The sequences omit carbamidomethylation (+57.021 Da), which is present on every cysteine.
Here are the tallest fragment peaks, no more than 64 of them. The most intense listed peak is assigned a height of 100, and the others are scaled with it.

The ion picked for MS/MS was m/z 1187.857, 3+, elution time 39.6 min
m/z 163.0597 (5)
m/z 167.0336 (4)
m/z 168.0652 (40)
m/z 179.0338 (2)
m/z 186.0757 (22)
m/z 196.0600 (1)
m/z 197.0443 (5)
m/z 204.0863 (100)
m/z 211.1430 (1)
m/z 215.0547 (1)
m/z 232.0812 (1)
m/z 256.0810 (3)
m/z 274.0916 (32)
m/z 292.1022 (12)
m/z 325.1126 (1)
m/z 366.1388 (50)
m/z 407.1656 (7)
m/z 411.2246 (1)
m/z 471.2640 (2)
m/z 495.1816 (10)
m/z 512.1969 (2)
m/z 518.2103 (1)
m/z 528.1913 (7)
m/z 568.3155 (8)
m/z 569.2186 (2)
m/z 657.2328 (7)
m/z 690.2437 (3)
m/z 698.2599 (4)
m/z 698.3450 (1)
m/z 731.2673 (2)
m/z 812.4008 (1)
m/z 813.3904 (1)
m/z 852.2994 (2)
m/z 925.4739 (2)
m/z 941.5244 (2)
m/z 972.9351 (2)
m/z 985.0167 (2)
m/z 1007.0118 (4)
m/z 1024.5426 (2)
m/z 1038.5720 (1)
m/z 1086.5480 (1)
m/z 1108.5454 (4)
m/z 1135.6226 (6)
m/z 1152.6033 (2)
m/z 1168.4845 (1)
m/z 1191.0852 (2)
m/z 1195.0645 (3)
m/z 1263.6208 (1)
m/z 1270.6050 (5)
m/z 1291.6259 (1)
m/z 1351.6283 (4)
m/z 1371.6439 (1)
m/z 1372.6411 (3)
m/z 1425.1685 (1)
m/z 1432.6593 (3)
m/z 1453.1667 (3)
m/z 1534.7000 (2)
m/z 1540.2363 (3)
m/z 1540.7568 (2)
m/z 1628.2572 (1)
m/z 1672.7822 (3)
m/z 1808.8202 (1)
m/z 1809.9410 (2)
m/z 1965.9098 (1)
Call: LNDTTLQVLNTWYTK with an N-glycan of about 1752 Da, composition not settled 90%
Measured neutral mass: 3560.549 Da
Assignments: ox HexNAc-2H2O at 168.07, ox HexNAc-H2O at 186.08, ox HexNAc at 204.09, ox NeuAc-H2O at 274.09, ox NeuAc at 292.10, ox HexHexNAc at 366.14, y3 at 411.22, ox Hex2HexNAc at 528.19, ox HexHexNAcNeuAc at 657.23, y5 at 698.35, y6 at 812.40, y7 at 925.47, Y1++ at 1007.01, y8 at 1024.54, Y2++ at 1108.55, y9 at 1152.60, Y4++ at 1270.61, Y5++ at 1351.63, Y0 at 1809.94

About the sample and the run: The protease here was trypsin. The technique used to fragment the peptides was HCD.